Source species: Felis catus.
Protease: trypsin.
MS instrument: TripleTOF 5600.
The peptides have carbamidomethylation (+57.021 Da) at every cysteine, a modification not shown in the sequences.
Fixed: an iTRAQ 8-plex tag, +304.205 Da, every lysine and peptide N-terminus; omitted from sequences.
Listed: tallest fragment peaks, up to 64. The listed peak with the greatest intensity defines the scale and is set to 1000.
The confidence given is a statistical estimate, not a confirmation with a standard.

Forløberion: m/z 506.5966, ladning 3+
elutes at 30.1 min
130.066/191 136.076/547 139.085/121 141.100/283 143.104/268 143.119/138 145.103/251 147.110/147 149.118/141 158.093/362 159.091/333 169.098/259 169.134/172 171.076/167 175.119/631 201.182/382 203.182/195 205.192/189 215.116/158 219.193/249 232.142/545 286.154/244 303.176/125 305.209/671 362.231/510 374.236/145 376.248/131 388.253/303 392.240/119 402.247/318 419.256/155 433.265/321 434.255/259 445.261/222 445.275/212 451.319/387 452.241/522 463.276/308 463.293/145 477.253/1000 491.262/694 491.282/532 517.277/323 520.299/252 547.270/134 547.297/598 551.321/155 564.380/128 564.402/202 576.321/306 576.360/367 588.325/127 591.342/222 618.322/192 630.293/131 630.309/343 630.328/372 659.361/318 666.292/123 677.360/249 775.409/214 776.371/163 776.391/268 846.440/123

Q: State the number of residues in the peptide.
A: The peptide is 10 residues long.

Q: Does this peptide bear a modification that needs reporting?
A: Yes, list oxidation on M1.

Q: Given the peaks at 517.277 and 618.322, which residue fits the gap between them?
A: The observed gap, 101.045, agrees with the residue mass of threonine (T), 101.048.

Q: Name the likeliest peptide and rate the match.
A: {"M[Oxidation]VYWTDVAGR": "probable, 90%"}

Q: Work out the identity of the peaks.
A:
175.119 → y(1)
136.076 → imm. Y
232.142 → y(2)
452.241 → b(1)
158.093 → y(1)-NH3
159.091 → imm. W
517.277 → y(5)
402.247 → y(4)
286.154 → y(3)-NH3
618.322 → y(6)
215.116 → y(2)-NH3
551.321 → b(2)
303.176 → y(3)

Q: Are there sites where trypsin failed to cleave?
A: Zero missed sites.

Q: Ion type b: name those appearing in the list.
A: b1 and b2.

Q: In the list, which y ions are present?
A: y1, y2, y3, y4, y5 and y6.